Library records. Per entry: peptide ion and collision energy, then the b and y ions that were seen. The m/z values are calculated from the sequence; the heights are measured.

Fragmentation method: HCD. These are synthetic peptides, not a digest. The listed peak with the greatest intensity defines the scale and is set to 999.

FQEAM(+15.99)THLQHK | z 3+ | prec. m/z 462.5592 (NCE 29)
147.113	173	y1
276.134	361	b2
284.172	106	y2
331.690	30	y5++
382.214	34	y6++
405.177	33	b3
412.230	36	y3
455.732	56	y7++
491.250	300	y8++
525.314	90	y4
555.772	999	y9++
619.801	250	y10++
662.373	52	y5
763.421	45	y6

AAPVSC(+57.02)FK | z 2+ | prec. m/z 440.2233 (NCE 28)
143.081	57	b2
147.113	30	y1
240.134	3	b3
294.181	20	y2
369.186	999	y6++
404.705	25	y7++
454.212	13	y3
541.244	266	y4
640.312	160	y5
737.365	205	y6

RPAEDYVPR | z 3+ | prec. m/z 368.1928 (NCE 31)
136.589	36	y2++
175.119	438	y1
186.124	4	y3++
227.624	8	b4++
254.161	188	b2
267.655	3	y4++
272.172	999	y2
285.138	6	b5++
325.198	264	b3
366.669	2	b6++
371.240	259	y3
454.241	154	b4
534.303	168	y4
569.268	955	b5
649.330	84	y5
732.331	182	b6
778.373	3	y6

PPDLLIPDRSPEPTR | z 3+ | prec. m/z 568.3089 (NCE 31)
175.119	69	y1
195.113	31	b2
310.140	53	b3
373.219	113	y3
421.728	160	y7++
423.224	50	b4
509.290	16	b9++
527.767	281	y9++
584.309	197	y10++
599.315	47	y5
640.852	214	y11++
649.392	62	b6
665.854	78	b12++
686.347	49	y6
697.394	306	y12++
754.907	329	y13++
764.904	24	b14++
803.433	999	y14++

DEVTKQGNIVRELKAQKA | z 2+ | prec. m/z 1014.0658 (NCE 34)
218.150	474	y2
245.077	999	b2
344.145	428	b3
346.208	159	y3
417.246	362	y4
445.193	356	b4
545.341	221	y5
573.288	49	b5
658.425	78	y6
685.357	92	b12++
701.346	238	b6
727.926	122	y13++
741.899	76	b13++
787.467	51	y7
791.973	165	y14++
805.947	183	b14++
841.465	282	b15++
842.497	286	y15++
892.031	162	y16++
905.495	570	b16++
943.568	110	y8
956.552	218	y17++
969.542	532	b17++
1042.637	151	y9
1155.721	93	y10
1326.785	402	y12
1369.707	78	b12
1454.844	228	y13
1610.886	57	b14

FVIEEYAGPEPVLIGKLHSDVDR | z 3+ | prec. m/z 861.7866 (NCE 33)
175.119	582	y1
195.111	78	y3++
247.144	928	b2
360.228	168	b3
389.214	250	y3
489.271	101	b4
513.770	107	y9++
591.273	233	y5
618.313	201	b5
626.854	107	y11++
724.915	999	y13++
728.332	257	y6
781.377	206	b6
837.962	469	y15++
841.416	260	y7
852.414	384	b7
866.473	967	y16++
901.992	554	y17++
969.511	185	y8
983.523	405	y18++
1026.533	652	y9
1048.045	210	y19++
1139.617	357	y10
1252.701	283	y11
1448.822	346	y13

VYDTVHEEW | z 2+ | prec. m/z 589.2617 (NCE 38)
205.097	659	y1
263.139	195	b2
463.182	25	y3
479.214	79	b4
600.241	999	y4
699.310	112	y5
715.341	83	b6
800.357	87	y6
844.384	70	b7
915.384	272	y7
1078.448	126	y8